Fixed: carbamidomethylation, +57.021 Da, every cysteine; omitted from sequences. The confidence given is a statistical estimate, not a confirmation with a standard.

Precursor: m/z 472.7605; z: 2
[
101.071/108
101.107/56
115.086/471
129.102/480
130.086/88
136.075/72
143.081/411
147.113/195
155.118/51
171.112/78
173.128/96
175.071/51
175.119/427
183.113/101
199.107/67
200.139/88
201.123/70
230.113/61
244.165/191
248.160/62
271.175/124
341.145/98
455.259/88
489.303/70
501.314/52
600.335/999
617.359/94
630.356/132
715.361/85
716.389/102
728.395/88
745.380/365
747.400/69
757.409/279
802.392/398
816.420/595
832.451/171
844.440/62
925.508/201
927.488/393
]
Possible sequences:
* KADENVLR, probability 99%
Error: -2.4 ppm; Intensity explained: 25%; Cleavages seen: 5 of 7; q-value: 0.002; Residues the ladder does not order: N5-L7
Ions assigned: 175.119 y1; 501.314 y4; 630.356 y5; 745.380 y6; 816.420 y7; 200.139 b2; 271.175 y2-17; 183.113 b2-17; 101.107 a1

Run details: The sample was taken from Nicotiana benthamiana. The sample: material: leaf nuclear fractions and isolated Cajal bodies; extract: fluorescence-activated sorted nuclei and particles, crosslink reversed; method: label-free, Orbitrap Exploris 480, top20 HCD; pooled peak list. The peptides come from proteins digested with trypsin. The peak lists were processed by MaxQuant, which moves fragments of known charge to their 1+ m/z.